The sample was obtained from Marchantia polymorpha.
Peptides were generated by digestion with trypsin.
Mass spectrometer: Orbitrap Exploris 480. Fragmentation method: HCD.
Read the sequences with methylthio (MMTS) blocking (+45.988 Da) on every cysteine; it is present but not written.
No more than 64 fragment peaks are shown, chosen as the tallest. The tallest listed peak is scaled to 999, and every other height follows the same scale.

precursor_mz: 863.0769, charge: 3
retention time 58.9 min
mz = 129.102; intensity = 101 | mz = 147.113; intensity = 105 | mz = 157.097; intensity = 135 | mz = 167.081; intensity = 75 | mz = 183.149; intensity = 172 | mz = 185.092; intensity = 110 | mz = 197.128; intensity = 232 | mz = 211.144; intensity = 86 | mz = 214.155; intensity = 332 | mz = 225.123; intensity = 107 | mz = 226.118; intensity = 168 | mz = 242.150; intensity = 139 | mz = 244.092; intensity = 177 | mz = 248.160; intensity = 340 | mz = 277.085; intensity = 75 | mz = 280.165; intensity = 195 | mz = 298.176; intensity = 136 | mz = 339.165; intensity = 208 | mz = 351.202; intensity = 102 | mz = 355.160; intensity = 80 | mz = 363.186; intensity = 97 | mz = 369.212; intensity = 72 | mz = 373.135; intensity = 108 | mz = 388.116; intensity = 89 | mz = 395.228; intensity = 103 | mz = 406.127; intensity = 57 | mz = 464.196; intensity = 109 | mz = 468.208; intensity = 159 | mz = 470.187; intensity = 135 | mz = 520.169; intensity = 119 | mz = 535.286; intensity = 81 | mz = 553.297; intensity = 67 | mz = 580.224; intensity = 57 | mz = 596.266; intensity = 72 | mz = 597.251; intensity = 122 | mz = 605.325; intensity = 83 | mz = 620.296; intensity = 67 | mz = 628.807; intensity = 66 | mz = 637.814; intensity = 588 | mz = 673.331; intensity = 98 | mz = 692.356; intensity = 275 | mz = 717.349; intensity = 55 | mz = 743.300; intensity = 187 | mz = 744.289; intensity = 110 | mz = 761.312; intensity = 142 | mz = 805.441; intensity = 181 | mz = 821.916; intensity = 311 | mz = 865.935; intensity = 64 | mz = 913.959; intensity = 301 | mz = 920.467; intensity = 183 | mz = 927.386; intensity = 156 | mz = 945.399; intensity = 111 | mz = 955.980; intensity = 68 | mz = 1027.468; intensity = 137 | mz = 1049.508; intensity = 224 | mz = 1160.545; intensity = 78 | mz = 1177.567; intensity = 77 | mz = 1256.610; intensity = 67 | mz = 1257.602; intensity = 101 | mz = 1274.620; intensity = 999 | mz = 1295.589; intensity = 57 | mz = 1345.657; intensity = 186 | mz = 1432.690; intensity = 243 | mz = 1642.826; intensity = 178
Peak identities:
m/z 147.11: y(1)
m/z 248.16: y(2)
m/z 363.19: y(3)
m/z 605.33: y(5)
m/z 692.36: y(6)
m/z 805.44: y(7)
m/z 920.47: y(8)
m/z 1049.51: y(9)
m/z 1177.57: y(10)
m/z 1274.62: y(11)
m/z 637.81: y(11)(2+)
m/z 1345.66: y(12)
m/z 673.33: y(12)(2+)
m/z 1432.69: y(13)
m/z 1642.83: y(15)
m/z 821.92: y(15)(2+)
m/z 913.96: y(17)(2+)
m/z 242.15: b(2)
m/z 761.31: b(6)
m/z 945.40: b(8)
m/z 129.10: y(1)-18
m/z 1160.55: y(10)-17
m/z 1256.61: y(11)-18
m/z 1257.60: y(11)-17
m/z 628.81: y(11)-18(2+)
m/z 225.12: b(2)-17
m/z 339.17: b(3)-17
m/z 468.21: b(4)-17
m/z 596.27: b(5)-18
m/z 597.25: b(5)-17
m/z 743.30: b(6)-18
m/z 744.29: b(6)-17
m/z 927.39: b(8)-18
m/z 1295.59: b(12)-18
m/z 214.16: a(2)
m/z 157.10: internal PS-28
m/z 167.08: internal PS-18
m/z 183.15: internal PL-28
m/z 185.09: internal PS
m/z 211.14: internal PL
m/z 226.12: internal PQ
m/z 244.09: internal NE
m/z 277.09: internal EM[Oxidation]
m/z 280.17: internal SPL-18
m/z 298.18: internal SPL
m/z 355.16: internal PQE
m/z 369.21: internal PLSA
m/z 373.14: internal NEE
m/z 388.12: internal EEM[Oxidation]-18
m/z 395.23: internal PSPL
m/z 406.13: internal EEM[Oxidation]
m/z 470.19: internal PQED
m/z 520.17: internal NEEM[Oxidation]
m/z 553.30: internal PSPLSA
Suggested sequence: QLNEEM[Oxidation]PSPLSAPQEDISNKDTK [very high]
Modified residues: oxidation on M6 | Molecular formula: C107H175N29O43S | Calculated monoisotopic mass: 2586.2119 Da | Error: -1.2 ppm | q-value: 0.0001 | From protein: Uncharacterized protein (AXG93_773s1860, A0A176WCI0) | Protein's organism: Marchantia polymorpha | Measured neutral mass: 2586.209 Da | Stretches of unproven order: Q1-L2, N3-M6, P7-S8, P9-L10, N19-K20